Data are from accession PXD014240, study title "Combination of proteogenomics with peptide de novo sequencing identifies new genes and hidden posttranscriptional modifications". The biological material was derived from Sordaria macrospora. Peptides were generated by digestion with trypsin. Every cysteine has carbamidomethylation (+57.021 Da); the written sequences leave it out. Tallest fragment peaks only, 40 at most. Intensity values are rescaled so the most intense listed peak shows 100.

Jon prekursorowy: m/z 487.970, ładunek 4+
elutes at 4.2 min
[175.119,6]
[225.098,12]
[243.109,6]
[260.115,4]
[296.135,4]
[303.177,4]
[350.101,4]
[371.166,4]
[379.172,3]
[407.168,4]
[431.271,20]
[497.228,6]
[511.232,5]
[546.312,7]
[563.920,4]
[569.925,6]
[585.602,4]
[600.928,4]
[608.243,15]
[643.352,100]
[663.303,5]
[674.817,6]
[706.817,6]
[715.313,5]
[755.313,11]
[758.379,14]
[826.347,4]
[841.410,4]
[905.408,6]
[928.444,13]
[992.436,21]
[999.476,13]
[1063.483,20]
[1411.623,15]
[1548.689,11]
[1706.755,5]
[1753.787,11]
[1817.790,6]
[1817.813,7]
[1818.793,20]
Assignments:
y1 175.12
b3-18 225.10
b3 243.11
b4-18 296.14
y2 303.18
internal-SM[Oxidation]D 350.10
y3 431.27
b7-17 608.24
y5 643.35
y6 758.38
y7 905.41
y8-64 928.44
y9 1063.48
y13 1411.62
y14 1548.69
y16 1706.76
y17-17 1817.79
Possible peptides:
1. GGQASHSGGFASM[Oxidation]DPDKQR (confidence 99%)
Mods: oxidation on M13
Molecular formula: C78H121N27O30S
Theoretical neutral mass: 1947.8493 Da
Explained intensity: 61%
Taxon: Sordaria macrospora
Observed mass: 1947.851 Da
Order taken from the database: G1-Q3, A4-S5, S7-F10, A11-S12, P15-D16